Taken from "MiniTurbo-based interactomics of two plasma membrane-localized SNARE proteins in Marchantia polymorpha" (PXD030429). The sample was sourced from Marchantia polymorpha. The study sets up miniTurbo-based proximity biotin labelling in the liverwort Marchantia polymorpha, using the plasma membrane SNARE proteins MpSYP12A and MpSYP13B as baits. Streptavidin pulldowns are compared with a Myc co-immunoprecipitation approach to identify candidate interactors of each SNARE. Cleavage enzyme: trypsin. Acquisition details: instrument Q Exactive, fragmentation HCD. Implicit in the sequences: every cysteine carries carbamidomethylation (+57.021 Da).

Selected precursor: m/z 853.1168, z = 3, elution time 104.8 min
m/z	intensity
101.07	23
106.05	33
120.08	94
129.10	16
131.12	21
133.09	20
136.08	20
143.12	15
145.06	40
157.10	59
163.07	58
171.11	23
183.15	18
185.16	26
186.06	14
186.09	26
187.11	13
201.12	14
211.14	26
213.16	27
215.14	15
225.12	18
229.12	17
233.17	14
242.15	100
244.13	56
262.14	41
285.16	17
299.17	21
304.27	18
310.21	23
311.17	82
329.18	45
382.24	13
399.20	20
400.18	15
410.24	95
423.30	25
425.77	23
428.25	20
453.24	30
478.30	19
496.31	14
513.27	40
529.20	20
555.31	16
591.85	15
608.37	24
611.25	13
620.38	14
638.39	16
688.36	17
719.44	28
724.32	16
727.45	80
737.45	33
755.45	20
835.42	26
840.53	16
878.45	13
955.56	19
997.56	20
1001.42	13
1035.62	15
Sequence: IQSVPLVIGQFIEMVDQNNGIVGS (confidence 90%)
Modifications: none
Chemical formula: C113H185N29O36S
Calculated monoisotopic mass: 2556.3258 Da
Explained intensity: 66%
Bonds covered: 9 of 23
Measured neutral mass: 2556.329 Da
Termini: one end was not made by the enzyme
Labelled peaks:
242.15  b2
410.24  b4-H2O
120.08  imm(F)
311.17  b3-H2O
157.10  internal-VG
163.07  y2
244.13  y3-H2O
329.18  b3
262.14  y3
145.06  y2-H2O
106.05  y1
737.45  b7
719.44  b7-H2O
213.16  internal-LV
211.14  internal-PL
185.16  internal-LV-CO
186.09  internal-GQ
423.30  internal-PLVI
608.37  internal-PLVIGQ
310.21  internal-VPL
101.07  imm(Q)
171.11  internal-IG
299.17  internal-IGQ
399.20  internal-NNGI
428.25  b4
225.12  b2-NH3
183.15  internal-PL-CO
285.16  internal-NGI
638.39  b6
129.10  internal-VG-CO
1035.62  b10
143.12  internal-IG-CO
620.38  b6-H2O
187.11  internal-SV